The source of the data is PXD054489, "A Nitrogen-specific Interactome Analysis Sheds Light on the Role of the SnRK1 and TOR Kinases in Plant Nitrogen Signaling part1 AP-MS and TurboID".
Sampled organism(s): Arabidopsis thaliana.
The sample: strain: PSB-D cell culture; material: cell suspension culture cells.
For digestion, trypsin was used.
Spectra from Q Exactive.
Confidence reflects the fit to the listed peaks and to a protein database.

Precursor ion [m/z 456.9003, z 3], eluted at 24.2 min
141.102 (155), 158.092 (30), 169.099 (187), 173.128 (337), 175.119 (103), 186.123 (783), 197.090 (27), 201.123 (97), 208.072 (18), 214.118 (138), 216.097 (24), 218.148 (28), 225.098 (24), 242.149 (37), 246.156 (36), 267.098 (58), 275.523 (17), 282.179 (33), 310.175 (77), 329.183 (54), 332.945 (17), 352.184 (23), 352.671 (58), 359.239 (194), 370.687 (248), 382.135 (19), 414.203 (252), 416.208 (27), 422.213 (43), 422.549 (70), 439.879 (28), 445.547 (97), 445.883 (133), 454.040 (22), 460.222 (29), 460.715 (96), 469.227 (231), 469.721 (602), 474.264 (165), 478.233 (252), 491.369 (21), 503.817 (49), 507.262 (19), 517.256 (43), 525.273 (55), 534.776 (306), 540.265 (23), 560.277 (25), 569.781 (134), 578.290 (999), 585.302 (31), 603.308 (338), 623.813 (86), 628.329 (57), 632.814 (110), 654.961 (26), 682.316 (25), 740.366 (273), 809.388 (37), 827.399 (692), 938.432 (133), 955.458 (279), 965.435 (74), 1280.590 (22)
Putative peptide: NVSLQSHEDLAR, 0.99
Chemical formula: C56H93N19O21
Theoretical neutral mass: 1367.6793 Da
Intensity explained: 79%
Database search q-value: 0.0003
Measured neutral mass: 1367.679 Da
Ions assigned: y1-17 = 158.092 | internal SL-28 = 173.128 | y1 = 175.119 | a2 = 186.123 | b2-17 = 197.090 | internal SL = 201.123 | b2 = 214.118 | internal QS = 216.097 | internal SH = 225.098 | internal LQ = 242.149 | y2 = 246.156 | internal SLQ = 329.183 | y3 = 359.239 | y6^2 = 370.687 | internal HED = 382.135 | y7^2 = 414.203 | y8-18^2 = 469.227 | y8-17^2 = 469.721 | y4 = 474.264 | y8^2 = 478.233 | y9^2 = 534.776 | y10-17^2 = 569.781 | y10^2 = 578.290 | y5-18 = 585.302 | y5 = 603.308 | y6 = 740.366 | y7-18 = 809.388 | y7 = 827.399 | y8-17 = 938.432 | y8 = 955.458